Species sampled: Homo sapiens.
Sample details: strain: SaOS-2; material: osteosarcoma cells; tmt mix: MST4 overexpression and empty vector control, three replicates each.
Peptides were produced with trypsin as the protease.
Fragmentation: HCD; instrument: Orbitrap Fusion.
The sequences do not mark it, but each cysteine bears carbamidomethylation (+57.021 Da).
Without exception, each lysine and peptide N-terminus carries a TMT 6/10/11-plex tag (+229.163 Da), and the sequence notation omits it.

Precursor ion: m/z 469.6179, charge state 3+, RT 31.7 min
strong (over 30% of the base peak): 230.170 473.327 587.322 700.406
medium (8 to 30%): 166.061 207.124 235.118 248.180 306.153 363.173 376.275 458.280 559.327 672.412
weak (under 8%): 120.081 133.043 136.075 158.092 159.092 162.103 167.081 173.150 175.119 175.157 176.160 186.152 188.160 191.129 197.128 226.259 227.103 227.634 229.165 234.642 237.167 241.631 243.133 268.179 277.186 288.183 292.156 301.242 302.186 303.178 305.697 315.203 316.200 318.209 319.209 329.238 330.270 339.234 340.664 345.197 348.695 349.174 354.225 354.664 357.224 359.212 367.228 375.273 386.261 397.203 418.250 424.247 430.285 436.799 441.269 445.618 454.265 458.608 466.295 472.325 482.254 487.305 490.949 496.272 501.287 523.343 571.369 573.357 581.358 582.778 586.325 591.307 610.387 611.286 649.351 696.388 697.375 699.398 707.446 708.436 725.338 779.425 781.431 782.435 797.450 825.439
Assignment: VEEIPHPK
Confidence in the match: firm
Competing matches: -
Modifications: only the fixed ones | Molecular formula: C59[13C]8H109N13[15N]2O17 | Calculated monoisotopic mass: 1405.8335 Da | Share of listed intensity explained: 64% | Backbone bonds with an ion: 7 of 7 | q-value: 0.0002 | Source protein: Ubiquitin carboxyl-terminal hydrolase 1 (USP1, O94782) | Taxon: Homo sapiens | Measured neutral mass: 1405.832 Da | Order not fixed by the main ion series: none
Marked peaks:
207.124 → internal PH-CO
230.170 → intact tag
235.118 → internal PH
237.167 → y2(2+)
243.133 → internal EI
301.242 → a1
305.697 → y3(2+)
329.238 → b1
354.225 → y4(2+)
376.275 → y1
430.285 → a2
458.280 → b2
473.327 → y2
559.327 → a3
587.322 → b3
610.387 → y3
672.412 → a4
700.406 → b4
707.446 → y4